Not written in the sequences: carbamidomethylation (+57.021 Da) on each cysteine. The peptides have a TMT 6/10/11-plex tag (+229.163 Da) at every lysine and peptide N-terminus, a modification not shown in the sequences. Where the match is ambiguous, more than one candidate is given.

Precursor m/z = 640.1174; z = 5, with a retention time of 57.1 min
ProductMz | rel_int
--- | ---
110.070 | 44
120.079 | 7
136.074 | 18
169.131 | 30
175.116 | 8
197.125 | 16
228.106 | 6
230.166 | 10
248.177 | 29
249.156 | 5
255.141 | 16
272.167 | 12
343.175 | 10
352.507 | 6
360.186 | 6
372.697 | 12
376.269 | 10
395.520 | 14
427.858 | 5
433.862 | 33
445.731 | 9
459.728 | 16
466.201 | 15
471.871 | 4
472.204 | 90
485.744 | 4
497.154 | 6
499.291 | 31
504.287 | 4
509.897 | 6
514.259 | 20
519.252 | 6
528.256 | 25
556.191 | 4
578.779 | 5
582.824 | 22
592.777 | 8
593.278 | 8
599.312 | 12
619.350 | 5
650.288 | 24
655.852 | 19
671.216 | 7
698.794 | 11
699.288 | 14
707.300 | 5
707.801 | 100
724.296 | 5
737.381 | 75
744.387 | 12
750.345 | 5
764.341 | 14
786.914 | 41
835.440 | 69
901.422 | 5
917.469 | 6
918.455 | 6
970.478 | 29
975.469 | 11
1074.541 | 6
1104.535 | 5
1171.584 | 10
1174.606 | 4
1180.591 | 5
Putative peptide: RGWDSSHEDDLPVYLARPGTTDQVPR
Reliability: 0.99
Competing matches: none
Mods: only the fixed ones
Elemental formula: C136[13C]4H215N40[15N]O45
Precursor error: -12.3 ppm
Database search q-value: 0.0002
Taxon: Mus musculus
Neutral mass: 3195.551 Da
What each peak is: 707.801 = b10^2; 472.204 = b10^3; 737.381 = y13^2; 835.440 = y15^2; 110.070 = imm H; 786.914 = y14^2; 433.862 = b9^3; 499.291 = y4; 169.131 = int. PV-28; 970.478 = y9; 528.256 = b7^2; 650.288 = b9^2; 655.852 = y12^2; 136.074 = imm Y; 459.728 = b6^2; 197.125 = int. PV; 255.141 = y2-17; 395.520 = b8^3; 699.288 = b10-17^2; 764.341 = b11^2; 744.387 = b4; 272.167 = y2; 599.312 = y11^2; 372.697 = b4^2; 698.794 = b10-18^2; 230.166 = cleaved tag; 175.116 = y1; 593.278 = b8^2 M+1; 592.777 = b8^2; 360.186 = int. PVY; 509.897 = b11^3; 352.507 = b7^3; 918.455 = b6; 519.252 = b7-18^2; 497.154 = int. HEDD; 901.422 = b6-17; 1180.591 = y11-17; 504.287 = int. YLAR; 485.744 = y9^2

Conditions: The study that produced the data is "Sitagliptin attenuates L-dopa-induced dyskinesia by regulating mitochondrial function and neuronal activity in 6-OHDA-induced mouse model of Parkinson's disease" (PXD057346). Organism: Mus musculus. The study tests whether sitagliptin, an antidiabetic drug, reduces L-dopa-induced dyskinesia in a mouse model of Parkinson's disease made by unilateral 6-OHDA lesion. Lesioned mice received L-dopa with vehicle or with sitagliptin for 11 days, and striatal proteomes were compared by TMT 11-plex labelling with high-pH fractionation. The peptides result from digestion with trypsin. Run on Orbitrap Exploris 240, fragmented with HCD.